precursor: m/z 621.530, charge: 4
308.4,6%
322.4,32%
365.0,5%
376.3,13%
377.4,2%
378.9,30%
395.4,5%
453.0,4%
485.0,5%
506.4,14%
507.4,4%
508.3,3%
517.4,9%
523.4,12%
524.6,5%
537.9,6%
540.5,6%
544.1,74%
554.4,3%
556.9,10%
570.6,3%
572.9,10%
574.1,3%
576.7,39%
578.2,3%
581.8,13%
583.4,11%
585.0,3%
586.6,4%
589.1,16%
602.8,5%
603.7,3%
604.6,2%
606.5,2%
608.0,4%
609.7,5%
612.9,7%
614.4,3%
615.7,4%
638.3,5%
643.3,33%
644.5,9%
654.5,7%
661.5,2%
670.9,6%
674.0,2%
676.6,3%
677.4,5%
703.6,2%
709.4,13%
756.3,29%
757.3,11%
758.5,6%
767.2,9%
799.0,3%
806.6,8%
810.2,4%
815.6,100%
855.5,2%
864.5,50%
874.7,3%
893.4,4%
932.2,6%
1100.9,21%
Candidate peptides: {"[TMT6plex]-ETGWAS[Phospho]FSEFTSSLST[Phospho]K[TMT6plex]": 0.15, "[TMT6plex]-ETGWASFSEFTSS[Phospho]LS[Phospho]TK[TMT6plex]": 0.15, "[TMT6plex]-ETGWAS[Phospho]FSEFTSSLS[Phospho]TK[TMT6plex]": 0.15, "[TMT6plex]-ETGWASFSEFTS[Phospho]SLS[Phospho]TK[TMT6plex]": 0.10, "anything else": 0.45}
Localization is not certain.
Assignments, taking the likeliest candidate: 376.3 y1, 377.4 y1 isotope, 517.4 b3, 677.4 b10-H3PO4²⁺, 756.3 b5-H2O, 806.6 y12-H3PO4²⁺

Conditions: The sample material stems from Homo sapiens. Cleaved with trypsin. The mass spectrometer used was Orbitrap Fusion Lumos, with CID as the fragmentation method. The fragment scans are low resolution (about ±0.5 m/z).